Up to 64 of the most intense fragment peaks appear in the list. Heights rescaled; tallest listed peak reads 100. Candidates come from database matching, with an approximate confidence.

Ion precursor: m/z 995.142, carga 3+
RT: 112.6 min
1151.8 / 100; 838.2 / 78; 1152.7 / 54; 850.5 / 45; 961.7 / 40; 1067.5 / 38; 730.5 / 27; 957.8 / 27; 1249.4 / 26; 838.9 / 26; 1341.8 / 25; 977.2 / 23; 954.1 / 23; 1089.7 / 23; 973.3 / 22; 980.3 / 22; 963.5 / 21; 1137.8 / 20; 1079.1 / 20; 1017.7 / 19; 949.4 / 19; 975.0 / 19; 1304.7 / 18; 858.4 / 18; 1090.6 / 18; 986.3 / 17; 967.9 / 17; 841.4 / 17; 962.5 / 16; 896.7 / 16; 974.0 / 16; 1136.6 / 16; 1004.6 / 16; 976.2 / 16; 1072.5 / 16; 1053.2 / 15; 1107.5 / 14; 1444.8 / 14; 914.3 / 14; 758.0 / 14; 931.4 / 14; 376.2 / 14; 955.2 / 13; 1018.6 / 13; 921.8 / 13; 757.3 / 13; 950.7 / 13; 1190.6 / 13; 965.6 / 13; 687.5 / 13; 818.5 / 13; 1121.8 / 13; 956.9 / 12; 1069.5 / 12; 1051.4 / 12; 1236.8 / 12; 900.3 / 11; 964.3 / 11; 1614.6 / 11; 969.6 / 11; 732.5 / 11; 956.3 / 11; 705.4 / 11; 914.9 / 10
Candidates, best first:
1. [TMT6plex]-IM[Oxidation]QSSSEVGYDAMAGDFVN[Deamidated]MVEK[TMT6plex]	85%
2. none of these	15%
Molecular formula: C122[13C]8H205N27[15N]2O44S3
Matched intensity: 19%
Species: Homo sapiens
Identified fragments: y5 at 850.5 | b18^2 at 1067.5 | y6 at 949.4 | b22^2 at 1304.7 | b14^2 at 858.4 | a9 at 1136.6 | y17^2 at 1053.2 | b8 at 1107.5 | y1 at 376.2 | b12^2 at 757.3 | b20^2 at 1190.6 | b4-H2O at 687.5 | b4 at 705.4

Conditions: The sample was obtained from Homo sapiens. Sample conditions: fraction: 18. For digestion, trypsin was used. Measured on Orbitrap Fusion Lumos (CID). Expect fragment mass errors of up to 0.5 m/z.